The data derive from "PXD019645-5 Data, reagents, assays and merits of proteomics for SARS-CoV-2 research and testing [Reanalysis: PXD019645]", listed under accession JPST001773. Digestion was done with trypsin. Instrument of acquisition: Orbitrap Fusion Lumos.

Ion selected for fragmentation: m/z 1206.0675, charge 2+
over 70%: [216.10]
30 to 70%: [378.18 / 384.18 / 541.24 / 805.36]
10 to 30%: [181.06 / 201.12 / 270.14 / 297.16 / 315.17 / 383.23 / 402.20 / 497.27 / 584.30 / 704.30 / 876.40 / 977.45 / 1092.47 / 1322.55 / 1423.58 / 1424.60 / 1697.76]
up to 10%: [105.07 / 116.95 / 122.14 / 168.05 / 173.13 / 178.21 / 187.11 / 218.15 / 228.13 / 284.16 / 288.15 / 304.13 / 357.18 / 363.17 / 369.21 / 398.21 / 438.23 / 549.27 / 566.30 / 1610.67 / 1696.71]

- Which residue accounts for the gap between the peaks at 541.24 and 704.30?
  Here the gap is 163.06, a match for tyrosine (Y) with its residue mass of 163.06.

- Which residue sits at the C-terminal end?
  K (lysine).

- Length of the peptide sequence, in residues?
  The peptide is 22 residues long.

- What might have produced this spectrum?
  SQVSLSLSSVTTEDTATYYC[Carbamidomethyl]AK (prob. 99%)

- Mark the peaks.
  y2 218.15, y3 378.18, y4 541.24, y5 704.30, y6 805.36, y7 876.40, y8 977.45, y9 1092.47, y11 1322.55, y12 1423.58, y15 1696.71, b2 216.10, b3 315.17, b4 402.20, y2-NH3 201.12, b3-H2O 297.16, b4-H2O 384.18, b5-H2O 497.27, b6-H2O 584.30, int. VS 187.11, int. QV 228.13, int. SLS-H2O 270.14, int. SLS 288.15

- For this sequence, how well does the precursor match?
  Error -0.2 ppm vs. calculated m/z 1206.0678.

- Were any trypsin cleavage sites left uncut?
  No.

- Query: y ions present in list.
  y2, y3, y4, y5, y6, y7, y8, y9, y11, y12 and y15.

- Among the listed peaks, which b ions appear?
  b2, b3 and b4.